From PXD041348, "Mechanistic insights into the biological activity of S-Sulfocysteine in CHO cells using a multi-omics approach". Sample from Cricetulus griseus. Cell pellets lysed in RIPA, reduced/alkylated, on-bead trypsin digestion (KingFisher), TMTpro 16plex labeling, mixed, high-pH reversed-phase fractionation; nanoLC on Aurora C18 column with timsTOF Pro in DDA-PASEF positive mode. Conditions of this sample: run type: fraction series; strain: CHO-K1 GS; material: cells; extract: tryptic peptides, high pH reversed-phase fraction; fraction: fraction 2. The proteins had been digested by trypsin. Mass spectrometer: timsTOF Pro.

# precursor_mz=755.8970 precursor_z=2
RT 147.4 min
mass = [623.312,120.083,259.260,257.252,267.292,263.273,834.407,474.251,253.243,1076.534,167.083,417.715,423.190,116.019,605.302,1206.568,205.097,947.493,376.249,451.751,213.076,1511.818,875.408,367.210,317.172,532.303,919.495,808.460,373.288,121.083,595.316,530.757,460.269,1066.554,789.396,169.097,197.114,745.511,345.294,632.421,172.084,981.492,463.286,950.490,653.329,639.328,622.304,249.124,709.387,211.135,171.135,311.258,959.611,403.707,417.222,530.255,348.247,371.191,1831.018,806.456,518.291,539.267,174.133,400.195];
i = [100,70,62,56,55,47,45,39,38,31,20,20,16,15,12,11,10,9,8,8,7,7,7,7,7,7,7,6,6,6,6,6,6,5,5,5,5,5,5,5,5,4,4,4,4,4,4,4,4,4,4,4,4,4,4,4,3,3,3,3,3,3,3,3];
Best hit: (tmtpro)-ASC(cam)PNLEFVGL
Conf.: 0.98
PTMs: a TMTpro tag on the N-terminus and carbamidomethylation on C3 | Formula: C61[13C]7H108N14[15N]2O20S | Precursor mass error: -1.8 ppm | Share of listed intensity explained: 26% | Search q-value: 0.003 | Measured neutral mass: 1509.779 Da | Stretches of unproven order: P4-N5, F8-L11
Peak labels: {"b3": 623.312, "b5": 834.407, "b7": 1076.534, "b3-H2O": 605.302, "b8-NH3": 1206.568, "b6": 947.493, "b1": 376.249, "a6": 919.495, "a3": 595.316, "b2": 463.286}